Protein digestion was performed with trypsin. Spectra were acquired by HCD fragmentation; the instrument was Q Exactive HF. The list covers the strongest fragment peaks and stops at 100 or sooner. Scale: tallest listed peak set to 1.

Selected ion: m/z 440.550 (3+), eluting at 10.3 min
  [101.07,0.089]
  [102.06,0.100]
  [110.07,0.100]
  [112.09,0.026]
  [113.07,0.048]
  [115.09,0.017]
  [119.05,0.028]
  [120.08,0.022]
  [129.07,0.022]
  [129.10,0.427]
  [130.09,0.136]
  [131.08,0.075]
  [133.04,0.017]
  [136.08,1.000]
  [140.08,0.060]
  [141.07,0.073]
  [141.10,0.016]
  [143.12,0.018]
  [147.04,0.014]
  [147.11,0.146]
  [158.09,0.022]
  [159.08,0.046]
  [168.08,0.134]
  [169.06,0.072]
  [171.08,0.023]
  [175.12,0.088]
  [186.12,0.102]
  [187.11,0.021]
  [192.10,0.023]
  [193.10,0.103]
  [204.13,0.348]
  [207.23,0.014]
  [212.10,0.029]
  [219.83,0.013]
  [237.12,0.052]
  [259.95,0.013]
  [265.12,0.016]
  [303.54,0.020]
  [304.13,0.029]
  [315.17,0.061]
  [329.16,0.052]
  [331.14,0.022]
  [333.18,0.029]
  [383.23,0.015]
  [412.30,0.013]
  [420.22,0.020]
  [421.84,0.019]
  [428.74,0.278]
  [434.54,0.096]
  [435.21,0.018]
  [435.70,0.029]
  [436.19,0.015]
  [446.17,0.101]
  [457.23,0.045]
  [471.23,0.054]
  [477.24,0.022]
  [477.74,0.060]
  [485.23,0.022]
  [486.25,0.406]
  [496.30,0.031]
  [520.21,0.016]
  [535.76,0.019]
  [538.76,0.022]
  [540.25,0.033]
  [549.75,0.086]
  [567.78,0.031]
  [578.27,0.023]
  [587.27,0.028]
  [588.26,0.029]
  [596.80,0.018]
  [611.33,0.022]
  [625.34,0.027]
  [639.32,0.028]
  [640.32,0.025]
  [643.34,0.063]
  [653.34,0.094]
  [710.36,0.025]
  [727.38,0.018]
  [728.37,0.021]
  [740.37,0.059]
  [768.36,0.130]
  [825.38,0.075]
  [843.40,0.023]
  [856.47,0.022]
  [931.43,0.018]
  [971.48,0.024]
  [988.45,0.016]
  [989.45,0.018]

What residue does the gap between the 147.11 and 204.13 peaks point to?
Gap 57.02: glycine (G), residue mass 57.02.

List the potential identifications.
QGYN[Deamidated]GRPNVEGK, probability 99%

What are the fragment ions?
* 136.08 = Imm-Y
* 129.10 = y1-H2O
* 486.25 = y9++
* 204.13 = y2
* 428.74 = y8++
* 147.11 = y1
* 130.09 = y1-NH3
* 168.08 = b2-H2O
* 186.12 = y2-H2O
* 446.17 = b4-H2O
* 102.06 = Imm-E
* 434.54 = parent-H2O+++
* 101.07 = a1
* 549.75 = b10-H2O++
* 169.06 = b2-NH3
* 643.34 = y6
* 315.17 = y3-H2O
* 477.74 = y9-NH3++
* 329.16 = int. N[Deamidated]GR
* 567.78 = y10++
* 435.70 = b8-H2O++
* 212.10 = int. PN
* 333.18 = y3
* 587.27 = b11++
* 112.09 = Imm-R-NH3
* 971.48 = y9
* 578.27 = b11-H2O++
* 485.23 = b9-H2O++
* 158.09 = a2
* 331.14 = b3-H2O
* 856.47 = y8
* 187.11 = y2-NH3
* 420.22 = y8-NH3++
* 436.19 = b8-NH3++

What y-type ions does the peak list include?
y1, y2, y3, y6, y8, y9 and y10.

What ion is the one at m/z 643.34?
Identity of m/z 643.34: y6 - the last 6 residues (PNVEGK), charge 1+.

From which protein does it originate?
Fibronectin type III domain-containing protein 1 (FNDC1, Q4ZHG4), residues 1322 to 1333.